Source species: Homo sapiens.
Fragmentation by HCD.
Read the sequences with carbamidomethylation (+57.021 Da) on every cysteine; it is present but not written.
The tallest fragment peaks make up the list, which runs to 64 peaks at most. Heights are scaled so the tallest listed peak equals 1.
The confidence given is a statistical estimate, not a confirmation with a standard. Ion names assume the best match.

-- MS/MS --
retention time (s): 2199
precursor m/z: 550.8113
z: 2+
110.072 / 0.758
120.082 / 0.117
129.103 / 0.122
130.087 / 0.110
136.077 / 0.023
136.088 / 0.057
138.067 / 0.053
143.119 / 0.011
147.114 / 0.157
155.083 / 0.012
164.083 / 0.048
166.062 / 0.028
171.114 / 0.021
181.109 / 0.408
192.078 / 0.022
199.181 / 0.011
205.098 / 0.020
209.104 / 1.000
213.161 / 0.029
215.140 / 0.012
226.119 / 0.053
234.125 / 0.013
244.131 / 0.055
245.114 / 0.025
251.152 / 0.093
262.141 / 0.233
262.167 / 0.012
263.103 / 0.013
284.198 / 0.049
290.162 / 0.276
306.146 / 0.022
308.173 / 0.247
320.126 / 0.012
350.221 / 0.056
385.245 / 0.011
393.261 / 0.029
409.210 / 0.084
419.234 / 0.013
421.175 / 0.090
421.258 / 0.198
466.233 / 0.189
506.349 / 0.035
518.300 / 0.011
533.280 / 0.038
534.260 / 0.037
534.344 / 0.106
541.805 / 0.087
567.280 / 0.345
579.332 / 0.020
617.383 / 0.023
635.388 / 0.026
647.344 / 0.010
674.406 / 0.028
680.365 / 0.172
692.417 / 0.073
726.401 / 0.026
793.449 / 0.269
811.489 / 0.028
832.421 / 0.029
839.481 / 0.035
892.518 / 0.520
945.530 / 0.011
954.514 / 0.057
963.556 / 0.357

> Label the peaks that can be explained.
147.114: y(1) +K; 262.141: y(2) +D; 409.210: y(3) +F; 466.233: y(4) +G; 567.280: y(5) +T; 680.365: y(6) +I; 793.449: y(7) +L; 892.518: y(8) +V; 963.556: y(9) +A; 209.104: b(2) +HA; 308.173: b(3) +V; 421.258: b(4) +L; 534.344: b(5) +I; 635.388: b(6) +T; 692.417: b(7) +G; 839.481: b(8) +F; 954.514: b(9) +D; 129.103: y(1)-H2O; 130.087: y(1)-NH3; 244.131: y(2)-H2O; 245.114: y(2)-NH3; 290.162: b(3)-H2O; 617.383: b(6)-H2O; 674.406: b(7)-H2O; 181.109: a(2); 393.261: a(4); 506.349: a(5); 811.489: a(8); 541.805: precursor-H2O^2; 143.119: int. AV-CO; 171.114: int. AV; 205.098: int. GF; 213.161: int. VL; 215.140: int. IT; 263.103: int. FD; 284.198: int. AVL; 306.146: int. TGF; 320.126: int. GFD; 385.245: int. LITG; 419.234: int. ITGF; 421.175: int. TGFD; 110.072: H immonium; 120.082: F immonium

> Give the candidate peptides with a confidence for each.
HAVLITGFDK (confidence 99%)

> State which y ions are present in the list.
y1, y2, y3, y4, y5, y6, y7, y8 and y9.

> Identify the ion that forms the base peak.
The ion observed at m/z 209.104 is b(2). It represents the first 2 residues (HA), charge 1+.

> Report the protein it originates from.
Cathepsin O (CTSO, P43234), residues 269 to 278.

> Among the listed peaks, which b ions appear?
b2, b3, b4, b5, b6, b7, b8 and b9.